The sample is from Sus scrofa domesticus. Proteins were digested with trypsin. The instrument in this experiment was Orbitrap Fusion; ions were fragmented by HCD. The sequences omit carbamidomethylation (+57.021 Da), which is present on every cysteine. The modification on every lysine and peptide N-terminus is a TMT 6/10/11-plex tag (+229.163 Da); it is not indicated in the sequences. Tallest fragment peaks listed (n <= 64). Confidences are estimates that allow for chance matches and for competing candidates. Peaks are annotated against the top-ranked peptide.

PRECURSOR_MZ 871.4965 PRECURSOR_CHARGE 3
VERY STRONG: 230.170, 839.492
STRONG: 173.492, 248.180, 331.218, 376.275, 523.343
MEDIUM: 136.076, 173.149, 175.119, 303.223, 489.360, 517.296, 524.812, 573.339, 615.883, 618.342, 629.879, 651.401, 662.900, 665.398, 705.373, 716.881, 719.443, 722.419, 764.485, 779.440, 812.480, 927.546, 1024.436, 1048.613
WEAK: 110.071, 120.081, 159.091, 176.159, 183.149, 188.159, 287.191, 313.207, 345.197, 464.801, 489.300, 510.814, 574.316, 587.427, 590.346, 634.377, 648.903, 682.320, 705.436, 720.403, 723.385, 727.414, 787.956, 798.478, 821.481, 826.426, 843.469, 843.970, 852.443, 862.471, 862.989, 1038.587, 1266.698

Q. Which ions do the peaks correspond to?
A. y_1 +K 376.275 | y_2 +F 523.343 | y_3 +Q 651.401 | y_4 +L 764.485 | y_5 +Y 927.546 | b_1 +K 587.427 | b_5 1048.613 | b_5^2 524.812 | b_6^2 +P 573.339 | b_7^2 +L 629.879 | b_8^2 +A 665.398 | b_9^2 +N 722.419 | b_10^2 +N 779.440 | b_11^2 +Q 843.469 | y_3-NH3 634.377 | y_6-NH3 1038.587 | imm F 120.081 | imm Y 136.076 | tag ion 230.170 | b_11^2 M+1 843.970

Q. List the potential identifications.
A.
- KQFGEPLANNQYLQFK (near certain)

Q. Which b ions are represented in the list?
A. b1, b5, b6, b7, b8, b9, b10 and b11.

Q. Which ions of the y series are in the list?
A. y1, y2, y3, y4 and y5.